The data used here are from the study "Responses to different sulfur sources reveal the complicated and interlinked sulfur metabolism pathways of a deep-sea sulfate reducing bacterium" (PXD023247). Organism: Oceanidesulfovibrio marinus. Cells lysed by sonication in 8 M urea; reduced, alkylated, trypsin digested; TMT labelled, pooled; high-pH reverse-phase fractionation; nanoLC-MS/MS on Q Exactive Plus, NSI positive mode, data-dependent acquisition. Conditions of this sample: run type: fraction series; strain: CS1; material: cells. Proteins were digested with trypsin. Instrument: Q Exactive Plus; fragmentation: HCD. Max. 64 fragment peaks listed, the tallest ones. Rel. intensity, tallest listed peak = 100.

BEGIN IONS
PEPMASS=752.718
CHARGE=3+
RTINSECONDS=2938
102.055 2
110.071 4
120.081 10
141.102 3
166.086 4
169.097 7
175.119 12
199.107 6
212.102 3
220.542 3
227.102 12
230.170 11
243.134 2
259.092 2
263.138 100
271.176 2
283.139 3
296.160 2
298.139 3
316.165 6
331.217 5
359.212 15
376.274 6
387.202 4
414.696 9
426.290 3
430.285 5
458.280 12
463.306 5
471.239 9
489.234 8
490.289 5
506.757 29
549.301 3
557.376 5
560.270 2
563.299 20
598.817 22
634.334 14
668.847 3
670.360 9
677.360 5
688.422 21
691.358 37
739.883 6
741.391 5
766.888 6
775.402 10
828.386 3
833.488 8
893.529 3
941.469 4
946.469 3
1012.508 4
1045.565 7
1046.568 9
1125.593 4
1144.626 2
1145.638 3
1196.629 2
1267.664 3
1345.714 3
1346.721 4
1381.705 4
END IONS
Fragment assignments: 102.055 -> imm(E); 110.071 -> imm(H); 120.081 -> imm(F); 141.102 -> internal PA-CO; 166.086 -> y1; 169.097 -> internal PA; 199.107 -> internal PE-CO; 212.102 -> internal NP; 227.102 -> internal PE; 230.170 -> whole tag; 263.138 -> y2; 283.139 -> internal ANP; 298.139 -> internal APE; 316.165 -> internal PAF; 331.217 -> b1; 387.202 -> internal PAFA; 414.696 -> b5²⁺; 471.239 -> b6²⁺; 489.234 -> y4; 506.757 -> b7²⁺; 560.270 -> y5; 563.299 -> b8²⁺; 598.817 -> b9²⁺; 634.334 -> b10²⁺; 691.358 -> b11²⁺; 739.883 -> b12²⁺; 766.888 -> b13-NH3²⁺; 775.402 -> b13²⁺; 828.386 -> b5; 941.469 -> b6; 1012.508 -> b7; 1125.593 -> b8; 1196.629 -> b9; 1267.664 -> b10; 1381.705 -> b11
Leading candidate: (+229.16)-TAEC(+57.02)HLAIAANPAFAPEPF
P(correct): 0.99
PTMs: a TMT 6/10/11-plex tag on the N-terminus and carbamidomethylation on C4
Chemical formula: C100[13C]4H155N24[15N]O29S
Explained intensity: 70%
Bond coverage: 14 of 18
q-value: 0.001
Source protein: maltose alpha-D-glucosyltransferase (treS, A0A6P1ZK20)
Residues: 869-887
Protein's organism: Oceanidesulfovibrio marinus
Termini: one end was not made by the enzyme
Order not fixed by the main ion series: A2-H5, P16-E17